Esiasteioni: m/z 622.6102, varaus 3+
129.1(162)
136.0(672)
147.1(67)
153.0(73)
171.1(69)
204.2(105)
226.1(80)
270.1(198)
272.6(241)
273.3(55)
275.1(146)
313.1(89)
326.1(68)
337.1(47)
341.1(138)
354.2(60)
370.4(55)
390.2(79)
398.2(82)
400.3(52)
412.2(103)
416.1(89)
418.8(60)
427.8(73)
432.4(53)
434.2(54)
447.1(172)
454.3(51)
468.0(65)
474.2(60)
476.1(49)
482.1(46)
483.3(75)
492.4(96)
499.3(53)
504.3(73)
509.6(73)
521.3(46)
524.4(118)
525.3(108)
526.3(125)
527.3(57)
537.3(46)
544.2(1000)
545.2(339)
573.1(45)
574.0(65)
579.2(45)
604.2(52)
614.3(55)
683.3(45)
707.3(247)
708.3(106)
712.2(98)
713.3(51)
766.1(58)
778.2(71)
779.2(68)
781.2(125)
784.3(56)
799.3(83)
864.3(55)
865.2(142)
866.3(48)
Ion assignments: 129.1 (y(1)-H2O) | 136.0 (immonium Y) | 147.1 (y(1)) | 204.2 (y(2)) | 272.6 (y(6)²⁺) | 275.1 (y(3)) | 390.2 (y(4)) | 412.2 (b(4)-H3PO4) | 447.1 (y(5)) | 492.4 (b(9)-H2O²⁺) | 499.3 (b(5)-H3PO4) | 544.2 (y(6)) | 545.2 (y(6)+i) | 614.3 (b(6)-H3PO4) | 707.3 (y(7)) | 708.3 (y(7)+i) | 712.2 (b(6)) | 713.3 (b(6)+i) | 778.2 (y(8)) | 799.3 (b(7)) | 865.2 (y(9)) | 866.3 (y(9)+i)
ID: KTS[+79.9663]LSDSTTSAYPGDAGK
Match confidence: about even, 40%
Other contenders: KT[+79.9663]SLSDSTTSAYPGDAGK, about even, 40%; KTSLS[+79.9663]DSTTSAYPGDAGK, less likely, 15%
The site of the modification is ambiguous.
Source protein: Rab3 GTPase-activating protein catalytic subunit (Rab3gap1, Q80UJ7)
Species: Mus musculus

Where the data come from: Sample species: Mus musculus. The sample: material: endothelial cells; extract: phosphopeptide enrichment, TiO2. Tandem mass spectra were obtained on Orbitrap Fusion Lumos. Fragments were measured at unit resolution, so match them within 0.5 m/z.